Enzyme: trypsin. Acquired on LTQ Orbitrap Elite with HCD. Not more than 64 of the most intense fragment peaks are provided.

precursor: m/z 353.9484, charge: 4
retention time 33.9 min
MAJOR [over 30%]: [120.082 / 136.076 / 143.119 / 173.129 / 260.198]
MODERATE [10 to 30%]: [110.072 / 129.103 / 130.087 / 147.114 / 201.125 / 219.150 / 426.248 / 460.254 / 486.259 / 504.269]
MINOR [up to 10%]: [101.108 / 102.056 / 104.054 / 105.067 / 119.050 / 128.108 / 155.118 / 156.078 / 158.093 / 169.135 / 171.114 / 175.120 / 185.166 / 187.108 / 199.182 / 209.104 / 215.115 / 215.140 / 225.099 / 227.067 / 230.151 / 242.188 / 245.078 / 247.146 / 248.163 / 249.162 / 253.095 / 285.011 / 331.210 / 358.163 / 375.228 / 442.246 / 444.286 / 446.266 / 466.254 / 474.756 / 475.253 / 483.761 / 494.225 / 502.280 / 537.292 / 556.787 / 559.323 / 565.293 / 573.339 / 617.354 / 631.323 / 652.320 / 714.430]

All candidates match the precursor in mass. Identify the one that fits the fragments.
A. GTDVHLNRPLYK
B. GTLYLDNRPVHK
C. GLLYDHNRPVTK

GLLYDHNRPVTK, option C. Matched b and y ions per candidate: 1 for A, 2 for B and 8 for C.

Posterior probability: 99%
Peak labels: 101.108 immonium K, 110.072 immonium H, 129.103 y1-H2O, 130.087 y1-NH3, 136.076 immonium Y, 143.119 a2, 147.114 y1, 171.114 b2, 230.151 y2-H2O, 248.163 y2, 426.248 y7^2, 444.286 y4, 474.756 y8-H2O^2, 475.253 y8-NH3^2, 483.761 y8^2, 565.293 y9^2, 714.430 y6